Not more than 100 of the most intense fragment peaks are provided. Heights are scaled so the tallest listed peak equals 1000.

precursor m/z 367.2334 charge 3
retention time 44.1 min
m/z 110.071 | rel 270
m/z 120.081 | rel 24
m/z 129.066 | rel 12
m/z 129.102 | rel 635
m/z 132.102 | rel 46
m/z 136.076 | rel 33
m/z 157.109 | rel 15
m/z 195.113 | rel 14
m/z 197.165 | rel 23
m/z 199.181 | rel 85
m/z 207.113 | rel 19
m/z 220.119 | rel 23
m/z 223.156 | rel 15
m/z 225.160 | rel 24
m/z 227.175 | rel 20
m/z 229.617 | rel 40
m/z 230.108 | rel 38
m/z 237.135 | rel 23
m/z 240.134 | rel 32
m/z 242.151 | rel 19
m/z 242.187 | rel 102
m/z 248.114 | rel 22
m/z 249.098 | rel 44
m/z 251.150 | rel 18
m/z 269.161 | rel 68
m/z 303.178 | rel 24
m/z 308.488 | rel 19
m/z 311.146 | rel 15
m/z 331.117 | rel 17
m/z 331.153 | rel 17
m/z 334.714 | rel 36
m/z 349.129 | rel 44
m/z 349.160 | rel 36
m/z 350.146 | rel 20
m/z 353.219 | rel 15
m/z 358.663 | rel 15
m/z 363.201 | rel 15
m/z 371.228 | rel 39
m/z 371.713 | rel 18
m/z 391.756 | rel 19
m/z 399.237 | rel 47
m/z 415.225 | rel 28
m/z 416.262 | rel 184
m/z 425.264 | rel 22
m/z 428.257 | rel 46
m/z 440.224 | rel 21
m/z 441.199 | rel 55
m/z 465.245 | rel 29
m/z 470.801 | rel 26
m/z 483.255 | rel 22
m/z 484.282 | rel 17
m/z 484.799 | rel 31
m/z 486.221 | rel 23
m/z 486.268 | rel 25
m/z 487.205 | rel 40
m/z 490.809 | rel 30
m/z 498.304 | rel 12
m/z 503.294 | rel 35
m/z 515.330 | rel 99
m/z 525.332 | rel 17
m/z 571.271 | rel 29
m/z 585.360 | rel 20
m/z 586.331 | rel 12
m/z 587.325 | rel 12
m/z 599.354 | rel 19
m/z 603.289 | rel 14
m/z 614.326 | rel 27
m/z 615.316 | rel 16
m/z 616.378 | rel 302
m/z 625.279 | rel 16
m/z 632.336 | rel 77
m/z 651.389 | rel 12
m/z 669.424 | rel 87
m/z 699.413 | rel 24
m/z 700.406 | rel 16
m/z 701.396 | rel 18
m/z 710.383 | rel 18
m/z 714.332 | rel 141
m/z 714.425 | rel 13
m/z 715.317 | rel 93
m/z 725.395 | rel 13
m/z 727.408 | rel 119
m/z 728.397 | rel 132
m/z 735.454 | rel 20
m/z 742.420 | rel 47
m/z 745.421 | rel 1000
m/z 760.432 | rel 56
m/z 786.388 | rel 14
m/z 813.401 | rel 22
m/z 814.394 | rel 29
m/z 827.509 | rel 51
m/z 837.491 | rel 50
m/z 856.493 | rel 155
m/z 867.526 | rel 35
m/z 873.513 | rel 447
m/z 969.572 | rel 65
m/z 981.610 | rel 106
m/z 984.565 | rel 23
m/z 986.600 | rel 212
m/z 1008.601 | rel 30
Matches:
1. ILKETVRQI	99%
Calculated mass: 1098.6761 Da
Bonds covered: 7 of 8
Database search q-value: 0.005
Species: Homo sapiens
Precursor neutral mass: 1098.678 Da
Order not fixed by the main ion series: R7-Q8
Peak annotations: y1 at 132.10, a2 at 199.18, b2 at 227.18, y2-H2O at 242.15, int. LK at 242.19, int. LKE-H2O at 353.22, int. LKE at 371.23, y3-NH3 at 399.24, y3 at 416.26, y7-H2O++ at 428.26, b8++ at 484.80, int. ETVR at 486.27, y4-NH3 at 498.30, y4 at 515.33, b5 at 585.36, y5-NH3 at 599.35, y5 at 616.38, y6-H2O at 727.41, y6-NH3 at 728.40, y6 at 745.42, y7-NH3 at 856.49, y7 at 873.51, y8-NH3 at 969.57, y8 at 986.60

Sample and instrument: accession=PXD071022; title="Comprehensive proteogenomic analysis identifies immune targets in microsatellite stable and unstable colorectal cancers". The sample comes from Homo sapiens. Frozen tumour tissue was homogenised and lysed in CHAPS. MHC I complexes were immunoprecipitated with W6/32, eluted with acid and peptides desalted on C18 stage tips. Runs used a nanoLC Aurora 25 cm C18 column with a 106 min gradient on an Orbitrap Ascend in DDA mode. Experimental condition: material: primary tumor tissue (colon); clinical group: colorectal adenocarcinoma; extract: HLA class I peptides (W6/32 immunoprecipitation). These peptides were analyzed without prior protease digestion. The peptides were measured on Orbitrap Ascend.